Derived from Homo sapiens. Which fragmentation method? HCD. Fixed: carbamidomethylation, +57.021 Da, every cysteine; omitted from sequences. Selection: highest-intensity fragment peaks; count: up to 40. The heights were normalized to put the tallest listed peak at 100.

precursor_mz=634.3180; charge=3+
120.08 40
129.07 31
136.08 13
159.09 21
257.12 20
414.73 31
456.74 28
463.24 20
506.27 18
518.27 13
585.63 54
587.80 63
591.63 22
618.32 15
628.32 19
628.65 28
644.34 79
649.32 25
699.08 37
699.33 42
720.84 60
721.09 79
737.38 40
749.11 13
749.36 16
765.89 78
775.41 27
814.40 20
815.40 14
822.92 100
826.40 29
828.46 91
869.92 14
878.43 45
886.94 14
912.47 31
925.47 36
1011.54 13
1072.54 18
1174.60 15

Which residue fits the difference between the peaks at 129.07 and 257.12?
Measured gap 128.05 versus residue mass 128.06: a match to glutamine (Q).

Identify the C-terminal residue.
K = lysine.

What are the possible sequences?
GAQNGWLYVHSAVANWK
Probability: 99%

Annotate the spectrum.
y4 518.27 | y7 775.41 | y8 912.47 | y8 2+ 456.74 | y9 1011.54 | y9 2+ 506.27 | y10 1174.60 | y10 2+ 587.80 | y11 2+ 644.34 | y12 2+ 737.38 | y13 2+ 765.89 | y14 2+ 822.92 | y15 2+ 886.94 | y15 3+ 591.63 | b2 129.07 | b3 257.12 | y14-NH3 2+ 814.40 | y15-NH3 2+ 878.43 | p-H2O 3+ 628.32 | p-NH3 3+ 628.65 | imm(Y) 136.08 | imm(W) 159.09